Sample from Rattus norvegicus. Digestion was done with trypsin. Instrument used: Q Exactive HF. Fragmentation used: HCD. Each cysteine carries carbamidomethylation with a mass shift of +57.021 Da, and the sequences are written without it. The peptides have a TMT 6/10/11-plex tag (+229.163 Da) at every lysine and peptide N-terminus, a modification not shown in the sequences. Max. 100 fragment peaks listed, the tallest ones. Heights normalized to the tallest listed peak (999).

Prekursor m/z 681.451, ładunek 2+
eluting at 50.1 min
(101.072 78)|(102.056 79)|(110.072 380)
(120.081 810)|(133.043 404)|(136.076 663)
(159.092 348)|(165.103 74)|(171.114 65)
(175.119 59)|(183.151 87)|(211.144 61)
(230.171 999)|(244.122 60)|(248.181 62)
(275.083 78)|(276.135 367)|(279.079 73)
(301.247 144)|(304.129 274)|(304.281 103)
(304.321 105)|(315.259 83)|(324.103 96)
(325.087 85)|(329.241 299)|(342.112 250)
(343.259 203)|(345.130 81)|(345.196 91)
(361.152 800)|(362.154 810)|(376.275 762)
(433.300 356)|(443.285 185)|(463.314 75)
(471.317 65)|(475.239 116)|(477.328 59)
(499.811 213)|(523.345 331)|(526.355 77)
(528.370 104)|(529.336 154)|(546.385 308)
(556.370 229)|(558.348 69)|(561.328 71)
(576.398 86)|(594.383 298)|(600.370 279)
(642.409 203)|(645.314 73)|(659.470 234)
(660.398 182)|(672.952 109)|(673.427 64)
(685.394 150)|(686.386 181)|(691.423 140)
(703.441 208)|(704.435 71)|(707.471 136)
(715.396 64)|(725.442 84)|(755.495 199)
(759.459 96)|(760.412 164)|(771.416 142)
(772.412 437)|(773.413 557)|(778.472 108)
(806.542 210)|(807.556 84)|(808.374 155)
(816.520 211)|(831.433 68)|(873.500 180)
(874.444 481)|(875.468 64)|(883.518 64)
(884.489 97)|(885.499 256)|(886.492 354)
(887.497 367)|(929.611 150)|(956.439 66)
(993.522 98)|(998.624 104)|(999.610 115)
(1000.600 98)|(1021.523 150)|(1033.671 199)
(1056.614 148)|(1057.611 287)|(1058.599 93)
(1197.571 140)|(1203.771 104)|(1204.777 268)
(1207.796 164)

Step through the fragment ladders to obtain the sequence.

The neutral mass is 1360.887 Da for the 2+ precursor at m/z 681.451.

y ions: C-terminus first, starting mass water plus a proton (19.018):
y1 376.275: +357.257 = K(+229.16)
y2 433.300: +57.025 = G
y3 546.385: +113.085 = L/I
y4 659.470: +113.085 = L/I
y5 806.542: +147.072 = F
y7 1033.671: +227.129 = a gap that could be A + R, or L/I + N, or Q + V
Mass difference, last y ion to MH+: 328.22 = V with the terminal +229.16

b series (read from the N-terminus; start 1.007, a proton):
b1 329.241: +328.234 = V with the terminal +229.16
b2 443.285: +114.044 = N
b3 556.370: +113.085 = L/I
b4 703.441: +147.071 = F
b5 816.520: +113.079 = L/I
b6 929.611: +113.091 = L/I
How far from the last b ion to MH+ minus water? 414.27 = a gap that could be G + K(+229.16)

Matched to VNLFILGK, 1360.885 Da calc. The ladders do not distinguish L from I.

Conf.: very strong, 99%
Fragment ions: {"120.081": "F immonium", "230.171": "intact tag", "301.247": "a1", "329.241": "b1", "376.275": "y1", "433.300": "y2", "443.285": "b2", "528.370": "a3", "546.385": "y3", "556.370": "b3", "659.470": "y4", "703.441": "b4", "806.542": "y5", "816.520": "b5", "929.611": "b6", "1033.671": "y7"}
Likely interfering peptide: SPFVVNVAPPLDLSK (3+, m/z 681.08): y2 463.314, b3 561.328, y3 576.398, b4 660.398, y4 691.423